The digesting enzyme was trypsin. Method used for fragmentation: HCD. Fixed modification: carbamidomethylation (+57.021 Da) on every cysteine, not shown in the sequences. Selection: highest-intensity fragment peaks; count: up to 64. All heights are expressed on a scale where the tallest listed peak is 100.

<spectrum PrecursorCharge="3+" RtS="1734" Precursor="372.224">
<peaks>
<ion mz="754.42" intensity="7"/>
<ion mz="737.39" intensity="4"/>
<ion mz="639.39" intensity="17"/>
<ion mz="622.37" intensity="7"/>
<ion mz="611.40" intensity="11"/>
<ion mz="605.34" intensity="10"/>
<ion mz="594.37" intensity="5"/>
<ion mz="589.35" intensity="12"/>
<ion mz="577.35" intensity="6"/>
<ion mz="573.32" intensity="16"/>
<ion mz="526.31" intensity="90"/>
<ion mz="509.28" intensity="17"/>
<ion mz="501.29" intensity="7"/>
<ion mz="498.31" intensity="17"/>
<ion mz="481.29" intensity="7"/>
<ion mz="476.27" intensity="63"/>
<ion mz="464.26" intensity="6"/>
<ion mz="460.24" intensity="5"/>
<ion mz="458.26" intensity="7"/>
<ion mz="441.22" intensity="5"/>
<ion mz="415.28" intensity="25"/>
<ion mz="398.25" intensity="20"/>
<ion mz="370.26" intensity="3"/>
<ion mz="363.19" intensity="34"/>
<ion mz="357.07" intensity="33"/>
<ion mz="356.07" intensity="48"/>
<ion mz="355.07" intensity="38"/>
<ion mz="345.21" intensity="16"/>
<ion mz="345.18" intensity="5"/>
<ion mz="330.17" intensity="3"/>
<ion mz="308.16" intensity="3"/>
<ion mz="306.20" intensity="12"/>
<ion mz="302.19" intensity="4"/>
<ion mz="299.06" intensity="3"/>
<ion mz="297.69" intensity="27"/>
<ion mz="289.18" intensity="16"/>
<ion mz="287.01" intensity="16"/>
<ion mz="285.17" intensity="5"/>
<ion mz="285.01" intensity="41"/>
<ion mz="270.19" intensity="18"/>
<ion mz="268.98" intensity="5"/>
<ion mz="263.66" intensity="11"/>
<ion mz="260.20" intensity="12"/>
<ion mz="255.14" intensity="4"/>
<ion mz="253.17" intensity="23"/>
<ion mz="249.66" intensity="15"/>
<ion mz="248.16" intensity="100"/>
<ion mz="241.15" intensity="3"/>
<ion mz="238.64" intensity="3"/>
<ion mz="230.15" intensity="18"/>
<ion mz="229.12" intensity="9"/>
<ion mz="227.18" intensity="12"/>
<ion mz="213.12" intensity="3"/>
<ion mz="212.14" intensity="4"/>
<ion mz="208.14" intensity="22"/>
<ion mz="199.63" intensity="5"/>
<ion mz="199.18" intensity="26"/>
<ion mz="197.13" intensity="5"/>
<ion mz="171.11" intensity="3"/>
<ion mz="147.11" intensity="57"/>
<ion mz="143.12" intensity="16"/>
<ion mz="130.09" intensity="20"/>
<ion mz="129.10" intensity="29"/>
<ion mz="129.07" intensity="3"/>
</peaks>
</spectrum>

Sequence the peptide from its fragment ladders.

Neutral mass 1113.650 Da (precursor m/z 372.224, 3+).

y series from the C-terminal end, starting value H2O + H+ (19.018):
y1 147.11: +128.09 = K
y2 248.16: +101.05 = T
y3 363.19: +115.03 = D
y4 476.27: +113.08 = L/I
y5 589.35: +113.08 = L/I
What is left from the last y ion to MH+: 525.31 = an unresolved gap

Stepping through the b ions from the N-terminus, beginning from a proton (1.007):
b2 270.19: +269.18 = maybe L/I + R; order not shown
b3 398.25: +128.06 = Q
b4 526.31: +128.06 = Q
b5 639.39: +113.08 = L/I

What the steps support is <gap 269.18>QQLLDTK; they leave the rest open. L = Leu or Ile.

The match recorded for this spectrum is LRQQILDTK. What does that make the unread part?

LR weighs 269.185, for the gap of 269.18.
Its calculated mass is 1113.651 Da, and the precursor gives 1113.650.

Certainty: very high
Explained peaks: 248.16: y2, 526.31: b4, 476.27: y4, 147.11: y1, 363.19: y3, 129.10: y1-H2O, 199.18: internal IL-CO, 253.17: b2-NH3, 398.25: b3, 130.09: y1-NH3, 230.15: y2-H2O, 270.19: b2, 498.31: a4, 639.39: b5, 509.28: b4-NH3, 227.18: internal IL, 589.35: y5, 611.40: a5, 263.66: b4++, 229.12: internal LD, 622.37: b5-NH3, 458.26: y4-H2O, 501.29: y8++, 199.63: b3++, 345.18: y3-H2O, 285.17: internal RQ, 255.14: b4-NH3++, 370.26: a3, 238.64: y4++, 330.17: internal LDT